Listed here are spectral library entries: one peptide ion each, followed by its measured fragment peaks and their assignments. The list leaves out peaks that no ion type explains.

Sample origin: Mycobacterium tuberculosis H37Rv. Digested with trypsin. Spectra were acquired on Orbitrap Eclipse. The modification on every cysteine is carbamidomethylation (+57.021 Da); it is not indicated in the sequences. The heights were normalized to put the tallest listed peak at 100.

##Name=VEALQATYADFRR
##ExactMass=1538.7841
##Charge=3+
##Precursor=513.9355
# MZ,Abundance,Ion
120.080,75,F immonium
136.075,44,Y immonium
175.119,56,y1
201.123,58,a2
229.118,48,b2
300.156,23,b3
313.186,12,internal ALQ
478.290,16,y3
500.253,27,y8 2+
555.278,11,y9-H2O 2+
555.771,21,y9-NH3 2+
564.286,24,y9 2+
620.824,26,y10 2+
647.333,16,y5-NH3
656.345,100,y11 2+
711.861,15,y12-H2O 2+
712.349,11,y12-NH3 2+
720.867,40,y12 2+
810.385,11,y6-NH3
911.445,13,y7-NH3
Certainty: 99%

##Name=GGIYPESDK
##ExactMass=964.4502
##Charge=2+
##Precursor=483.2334
# MZ,Abundance,Ion
129.102,15,y1-H2O
130.086,7,y1-NH3
136.075,49,Y immonium
147.112,9,y1
228.134,15,b3
262.138,6,y2
288.136,11,y5 2+
314.134,6,internal PES
349.171,29,y3
429.161,14,internal PESD
460.206,9,y4-H2O
478.218,6,y4
557.258,8,y5-H2O
575.268,100,y5
720.323,11,y6-H2O
738.330,45,y6
Certainty: 99%